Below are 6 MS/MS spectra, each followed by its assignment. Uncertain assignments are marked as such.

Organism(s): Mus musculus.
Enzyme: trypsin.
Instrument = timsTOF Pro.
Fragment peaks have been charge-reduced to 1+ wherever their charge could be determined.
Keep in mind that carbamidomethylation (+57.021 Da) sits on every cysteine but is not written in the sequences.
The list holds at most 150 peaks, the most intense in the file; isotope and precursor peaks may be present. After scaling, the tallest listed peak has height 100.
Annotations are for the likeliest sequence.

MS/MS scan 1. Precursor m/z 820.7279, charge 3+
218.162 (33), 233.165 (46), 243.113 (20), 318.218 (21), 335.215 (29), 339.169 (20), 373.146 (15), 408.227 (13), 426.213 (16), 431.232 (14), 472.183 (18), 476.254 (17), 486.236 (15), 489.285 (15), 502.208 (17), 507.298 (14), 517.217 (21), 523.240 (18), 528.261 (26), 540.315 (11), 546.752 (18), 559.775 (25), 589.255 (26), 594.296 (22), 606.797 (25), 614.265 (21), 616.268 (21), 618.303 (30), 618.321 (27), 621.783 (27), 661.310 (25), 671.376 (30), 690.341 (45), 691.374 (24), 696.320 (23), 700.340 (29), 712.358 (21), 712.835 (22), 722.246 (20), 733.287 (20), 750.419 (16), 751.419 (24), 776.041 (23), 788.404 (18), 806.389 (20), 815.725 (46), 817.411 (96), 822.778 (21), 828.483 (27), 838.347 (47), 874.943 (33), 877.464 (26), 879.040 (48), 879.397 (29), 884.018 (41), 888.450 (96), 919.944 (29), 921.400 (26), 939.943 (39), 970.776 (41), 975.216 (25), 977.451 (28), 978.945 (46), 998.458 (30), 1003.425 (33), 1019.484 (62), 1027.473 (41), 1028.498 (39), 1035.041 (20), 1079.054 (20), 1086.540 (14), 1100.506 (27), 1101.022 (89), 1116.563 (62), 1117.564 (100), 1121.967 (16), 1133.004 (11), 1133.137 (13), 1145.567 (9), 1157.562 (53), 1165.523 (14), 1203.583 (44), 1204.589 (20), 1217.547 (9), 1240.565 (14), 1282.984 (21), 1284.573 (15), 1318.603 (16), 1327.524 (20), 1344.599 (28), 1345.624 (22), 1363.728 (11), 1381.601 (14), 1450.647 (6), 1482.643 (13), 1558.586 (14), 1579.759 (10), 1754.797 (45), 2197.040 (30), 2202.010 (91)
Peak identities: y5 = 618.321; y7 +QA = 817.411; y8 +A = 888.450; y9 +M = 1019.484; y10 +P = 1116.563; y11 +S = 1203.583; y12 +N(deam) = 1318.603; y16(2+) = 919.944; y17(2+) +D = 977.451; y19(2+) +FV = 1100.506; b3 +FLF = 408.227; b4 +V = 507.298; b6 +DK = 750.419; b4-H2O = 489.285; b10-NH3 = 1240.565; b12-NH3(2+) = 712.835; b15-NH3 = 1754.797; a2 = 233.165; y11 isotope = 1204.589
Interpretation: FLFVDKNFMN(deam)SPMAQADWVAK
Conf.: 0.90
Also possible: FLFVDKN(deam)FMNSPMAQADWVAK (0.05)
Too few site-determining ions to place the modification firmly.
Formula: C114H166N26O31S2
Calculated mass: 2459.1654 Da
Protein's organism: Mus musculus

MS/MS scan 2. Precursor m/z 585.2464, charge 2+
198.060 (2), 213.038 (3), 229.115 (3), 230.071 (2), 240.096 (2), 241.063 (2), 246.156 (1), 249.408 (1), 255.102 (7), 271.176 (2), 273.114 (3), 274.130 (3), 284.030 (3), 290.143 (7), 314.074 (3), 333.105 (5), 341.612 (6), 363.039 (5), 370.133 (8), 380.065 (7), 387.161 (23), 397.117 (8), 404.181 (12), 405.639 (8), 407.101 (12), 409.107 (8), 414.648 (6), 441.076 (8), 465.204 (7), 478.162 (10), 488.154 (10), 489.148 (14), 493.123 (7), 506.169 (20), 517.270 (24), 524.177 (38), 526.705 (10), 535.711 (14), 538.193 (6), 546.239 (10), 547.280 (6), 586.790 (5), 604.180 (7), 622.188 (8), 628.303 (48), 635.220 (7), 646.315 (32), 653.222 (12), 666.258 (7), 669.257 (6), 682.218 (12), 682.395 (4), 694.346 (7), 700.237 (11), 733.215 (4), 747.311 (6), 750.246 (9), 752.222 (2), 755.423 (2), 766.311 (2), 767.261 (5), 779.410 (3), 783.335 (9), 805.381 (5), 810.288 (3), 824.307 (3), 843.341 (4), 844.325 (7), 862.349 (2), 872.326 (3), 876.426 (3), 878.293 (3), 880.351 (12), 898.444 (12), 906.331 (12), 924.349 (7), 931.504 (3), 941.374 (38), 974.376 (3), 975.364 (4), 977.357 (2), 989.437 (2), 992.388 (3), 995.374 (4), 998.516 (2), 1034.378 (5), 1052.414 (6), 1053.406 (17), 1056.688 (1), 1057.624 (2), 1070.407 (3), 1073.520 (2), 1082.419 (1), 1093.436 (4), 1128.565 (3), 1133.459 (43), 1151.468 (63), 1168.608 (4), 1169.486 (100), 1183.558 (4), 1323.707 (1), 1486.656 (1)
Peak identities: y2 +DR = 290.143; y3 +N = 404.181; y4 +L = 517.270; y5 +E = 646.315; b4 = 524.177; b5 +E = 653.222; b6 +L = 766.311; b7 +N = 880.351; b8 +D = 995.374; y2-NH3 = 273.114; y3-NH3 = 387.161; y5-H2O = 628.303; b4-H2O = 506.169; b5-H2O = 635.220; b7-H2O = 862.349; b8-H2O = 977.357; precursor = 1169.486
Interpretation: EDLQELNDR with a potassium ion in place of a proton (+37.956 Da) (unlocalised)
Conf.: 0.90
Protein's organism: Mus musculus

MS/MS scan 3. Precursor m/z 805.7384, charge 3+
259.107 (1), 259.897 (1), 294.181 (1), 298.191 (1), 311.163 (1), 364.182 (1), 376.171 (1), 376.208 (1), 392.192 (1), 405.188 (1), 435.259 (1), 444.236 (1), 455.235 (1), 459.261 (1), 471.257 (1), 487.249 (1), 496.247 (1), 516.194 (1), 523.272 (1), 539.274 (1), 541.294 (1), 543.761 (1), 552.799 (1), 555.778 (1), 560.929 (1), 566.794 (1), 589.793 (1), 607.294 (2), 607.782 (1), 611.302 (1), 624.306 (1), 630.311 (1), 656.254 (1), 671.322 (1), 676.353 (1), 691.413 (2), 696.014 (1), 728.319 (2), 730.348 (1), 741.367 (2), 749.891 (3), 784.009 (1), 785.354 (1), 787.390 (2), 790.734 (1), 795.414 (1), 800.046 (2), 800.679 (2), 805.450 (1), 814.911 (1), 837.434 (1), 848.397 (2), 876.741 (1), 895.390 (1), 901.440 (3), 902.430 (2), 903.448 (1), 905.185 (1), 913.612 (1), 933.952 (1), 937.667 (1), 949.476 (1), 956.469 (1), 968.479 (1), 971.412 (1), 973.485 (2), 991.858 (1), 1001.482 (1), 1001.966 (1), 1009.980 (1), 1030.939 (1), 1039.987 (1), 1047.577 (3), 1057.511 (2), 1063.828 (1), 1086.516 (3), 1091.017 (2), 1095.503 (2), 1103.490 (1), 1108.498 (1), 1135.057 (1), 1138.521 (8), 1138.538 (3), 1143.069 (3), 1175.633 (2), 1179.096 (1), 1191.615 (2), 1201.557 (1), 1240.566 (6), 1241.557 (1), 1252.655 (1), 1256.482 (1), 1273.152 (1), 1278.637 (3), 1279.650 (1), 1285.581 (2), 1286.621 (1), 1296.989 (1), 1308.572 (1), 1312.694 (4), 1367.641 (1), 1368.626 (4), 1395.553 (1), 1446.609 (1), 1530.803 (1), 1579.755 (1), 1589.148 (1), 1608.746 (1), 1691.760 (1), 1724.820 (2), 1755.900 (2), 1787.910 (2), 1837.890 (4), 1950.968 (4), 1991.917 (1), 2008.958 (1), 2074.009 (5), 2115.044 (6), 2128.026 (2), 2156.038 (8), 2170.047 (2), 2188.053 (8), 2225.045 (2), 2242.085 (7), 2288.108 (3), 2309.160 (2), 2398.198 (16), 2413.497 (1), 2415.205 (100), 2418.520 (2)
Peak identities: y6 = 691.413; y9 +LEN = 1047.577; y10 +Q = 1175.633; y11 +H = 1312.694; y13(2+) +NW(ox) = 814.911; y17 = 2074.009; y18 +N = 2188.053; b4 = 471.257; b7 +STQ = 787.390; b8 +N = 901.440; b9 +W(ox) = 1103.490; b10 +H = 1240.566; b11 +Q = 1368.626; b12(2+) +L = 741.367; b14 +EN = 1724.820; b15 +I = 1837.890; b17 +GN = 2008.958; b18 +F = 2156.038; b19(2+) +I = 1135.057; y18-H2O = 2170.047; b17-NH3 = 1991.917; a18 = 2128.026; precursor = 2415.205
Interpretation: KVNESTQNW(ox)HQLENIGNFIK
Conf.: 0.75
Also possible: another sequence or form (0.25)

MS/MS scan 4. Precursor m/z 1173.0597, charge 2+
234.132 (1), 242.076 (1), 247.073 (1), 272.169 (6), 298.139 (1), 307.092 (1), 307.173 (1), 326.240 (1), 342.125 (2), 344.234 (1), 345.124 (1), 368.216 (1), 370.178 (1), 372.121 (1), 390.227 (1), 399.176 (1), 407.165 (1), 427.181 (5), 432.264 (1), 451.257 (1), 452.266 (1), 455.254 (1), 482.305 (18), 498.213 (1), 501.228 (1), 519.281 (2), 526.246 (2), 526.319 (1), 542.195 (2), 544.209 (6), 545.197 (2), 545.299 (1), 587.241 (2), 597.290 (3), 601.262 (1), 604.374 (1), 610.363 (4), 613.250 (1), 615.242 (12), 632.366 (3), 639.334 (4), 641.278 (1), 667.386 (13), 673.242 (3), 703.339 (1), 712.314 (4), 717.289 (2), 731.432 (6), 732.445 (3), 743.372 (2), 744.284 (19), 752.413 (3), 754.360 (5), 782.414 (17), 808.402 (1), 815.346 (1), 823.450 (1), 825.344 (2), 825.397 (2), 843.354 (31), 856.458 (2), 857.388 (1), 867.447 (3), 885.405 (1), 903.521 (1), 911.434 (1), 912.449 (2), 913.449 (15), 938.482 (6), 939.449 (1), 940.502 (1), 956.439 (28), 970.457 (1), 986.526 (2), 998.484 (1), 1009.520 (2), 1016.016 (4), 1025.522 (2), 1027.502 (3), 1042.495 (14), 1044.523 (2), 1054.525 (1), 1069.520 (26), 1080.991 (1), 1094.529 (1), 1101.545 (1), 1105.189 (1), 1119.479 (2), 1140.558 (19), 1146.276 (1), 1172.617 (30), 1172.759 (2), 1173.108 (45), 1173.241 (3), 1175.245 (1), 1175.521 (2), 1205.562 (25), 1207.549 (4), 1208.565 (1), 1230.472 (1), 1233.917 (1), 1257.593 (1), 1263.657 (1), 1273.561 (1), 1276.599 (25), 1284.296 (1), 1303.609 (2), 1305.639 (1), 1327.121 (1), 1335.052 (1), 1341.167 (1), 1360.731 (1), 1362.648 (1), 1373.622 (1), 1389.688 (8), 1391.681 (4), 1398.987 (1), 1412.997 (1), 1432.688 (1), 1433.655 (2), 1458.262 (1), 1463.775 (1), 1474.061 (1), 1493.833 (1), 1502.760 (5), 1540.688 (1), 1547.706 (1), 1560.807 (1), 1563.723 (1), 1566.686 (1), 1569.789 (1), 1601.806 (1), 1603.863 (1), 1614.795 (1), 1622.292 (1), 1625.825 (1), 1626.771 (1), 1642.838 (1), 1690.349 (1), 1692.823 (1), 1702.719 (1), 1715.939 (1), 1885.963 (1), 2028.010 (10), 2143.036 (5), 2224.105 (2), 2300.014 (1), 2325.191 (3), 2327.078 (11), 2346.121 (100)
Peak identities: y2 +PR = 272.169; y4 +PL = 482.305; y5 +Q = 610.363; y6 +G = 667.386; y7 +N(deam) = 782.414; y8 +M = 913.449; y9 +E = 1042.495; y10 +Y = 1205.562; y11 +A = 1276.599; y12 +L = 1389.688; y13 +L = 1502.760; y18 = 2028.010; y19 +D = 2143.036; b5 = 544.209; b6 +A = 615.242; b7 +E = 744.284; b8 +V = 843.354; b9 +L = 956.439; b10 +L = 1069.520; b11 +A = 1140.558; b12 +Y = 1303.609; b14 +EM = 1563.723; y13-NH3(2+) = 743.372; b8-H2O = 825.344; MD internal = 247.073; PEA internal = 298.139; PEAE internal = 427.181; PEAEV internal = 526.246; PEAEVL internal = 639.334
Interpretation: AMDPEAEVLLAYEMN(deam)GQPLPR
Conf.: 0.99
Formula: C102H161N25O34S2
Calculated mass: 2344.1079 Da
Protein's organism: Mus musculus

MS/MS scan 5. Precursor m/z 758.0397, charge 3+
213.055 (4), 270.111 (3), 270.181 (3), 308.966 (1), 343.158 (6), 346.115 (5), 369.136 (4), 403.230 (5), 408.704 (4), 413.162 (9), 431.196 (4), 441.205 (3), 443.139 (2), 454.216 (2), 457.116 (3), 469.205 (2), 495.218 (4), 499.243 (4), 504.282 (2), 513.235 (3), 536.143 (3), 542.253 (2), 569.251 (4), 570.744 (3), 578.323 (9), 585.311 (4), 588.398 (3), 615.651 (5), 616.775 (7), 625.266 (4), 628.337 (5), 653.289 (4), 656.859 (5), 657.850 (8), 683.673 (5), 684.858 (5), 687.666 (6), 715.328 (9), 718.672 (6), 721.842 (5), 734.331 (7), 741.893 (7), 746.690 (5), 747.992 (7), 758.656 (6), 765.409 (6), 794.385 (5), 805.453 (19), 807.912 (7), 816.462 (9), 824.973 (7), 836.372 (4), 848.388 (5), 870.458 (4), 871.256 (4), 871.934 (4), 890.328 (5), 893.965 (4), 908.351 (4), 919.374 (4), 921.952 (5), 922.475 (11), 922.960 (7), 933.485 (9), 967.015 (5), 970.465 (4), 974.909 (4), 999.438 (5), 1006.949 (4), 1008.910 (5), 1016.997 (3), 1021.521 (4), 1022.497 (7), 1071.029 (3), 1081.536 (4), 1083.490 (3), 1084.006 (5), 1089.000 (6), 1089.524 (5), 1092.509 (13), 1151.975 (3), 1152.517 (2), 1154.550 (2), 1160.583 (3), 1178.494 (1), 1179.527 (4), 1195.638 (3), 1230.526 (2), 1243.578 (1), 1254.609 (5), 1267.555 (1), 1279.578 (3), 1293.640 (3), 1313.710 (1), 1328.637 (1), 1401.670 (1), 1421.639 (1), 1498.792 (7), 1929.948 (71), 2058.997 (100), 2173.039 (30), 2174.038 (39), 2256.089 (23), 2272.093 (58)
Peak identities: y5 = 578.323; y7 +NI = 805.453; y7(2+) = 403.230; y11(2+) = 656.859; y12 +W = 1498.792; y15(2+) +TQN(deam) = 921.952; y16 +S = 1929.948; y17 +E = 2058.997; y18 +N = 2173.039; b3 +VNE = 343.158; b12(2+) = 734.331; b17(2+) = 1006.949; y4-NH3 = 504.282; b4-NH3 = 413.162; b5-H2O = 513.235; precursor = 2272.093; y18 isotope = 2174.038
Interpretation: VNESTQN(deam)WHQLENIGNFIK
Conf.: 0.75
Also possible: VNESTQ(deam)NWHQLENIGNFIK (0.20)
Too few site-determining ions to place the modification firmly.
Protein's organism: Mus musculus

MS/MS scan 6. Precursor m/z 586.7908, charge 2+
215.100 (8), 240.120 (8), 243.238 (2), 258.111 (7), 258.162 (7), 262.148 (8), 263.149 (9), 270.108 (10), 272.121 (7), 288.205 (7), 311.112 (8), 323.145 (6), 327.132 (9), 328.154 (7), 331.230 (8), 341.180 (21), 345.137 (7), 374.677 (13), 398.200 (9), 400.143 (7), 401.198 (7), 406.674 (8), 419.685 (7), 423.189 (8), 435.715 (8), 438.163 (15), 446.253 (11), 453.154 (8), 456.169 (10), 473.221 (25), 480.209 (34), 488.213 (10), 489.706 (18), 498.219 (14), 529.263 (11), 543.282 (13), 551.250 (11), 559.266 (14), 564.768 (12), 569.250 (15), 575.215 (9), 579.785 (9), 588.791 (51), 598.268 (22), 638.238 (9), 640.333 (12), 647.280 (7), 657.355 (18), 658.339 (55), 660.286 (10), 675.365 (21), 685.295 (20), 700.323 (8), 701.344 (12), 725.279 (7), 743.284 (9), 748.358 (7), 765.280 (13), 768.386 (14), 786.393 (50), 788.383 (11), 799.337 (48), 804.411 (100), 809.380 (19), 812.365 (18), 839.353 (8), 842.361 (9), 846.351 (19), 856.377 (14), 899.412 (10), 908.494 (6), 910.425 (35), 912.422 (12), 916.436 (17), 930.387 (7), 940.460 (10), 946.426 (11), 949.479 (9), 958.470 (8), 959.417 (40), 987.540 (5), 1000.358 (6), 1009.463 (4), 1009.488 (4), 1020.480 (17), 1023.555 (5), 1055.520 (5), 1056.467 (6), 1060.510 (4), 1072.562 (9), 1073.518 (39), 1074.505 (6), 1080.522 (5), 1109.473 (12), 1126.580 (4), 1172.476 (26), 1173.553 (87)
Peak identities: y3 +LAK = 331.230; y4 +D = 446.253; y6 +QT = 675.365; y7 +E = 804.411; y9 +AT(-h2o) = 958.470; y10 +D = 1073.518; b2 +VD = 215.100; b5 +AT(-h2o)E = 498.219; b8 +QTD = 842.361; y6-H2O = 657.355; y6-NH3 = 658.339; y7-H2O = 786.393; y8-NH3(2+) = 435.715; y9-H2O = 940.460; y10-H2O = 1055.520; y10-NH3 = 1056.467; b5-H2O = 480.209; b10-NH3 = 1009.463; DAT(-h2o) internal = 270.108; QTD internal = 345.137
Interpretation: VDAT(-h2o)EQTDLAK
Conf.: 0.40
Also possible: VDATE(-h2o)QTDLAK (0.40); another sequence or form (0.20)
Too few site-determining ions to place the modification firmly.
Protein's organism: Mus musculus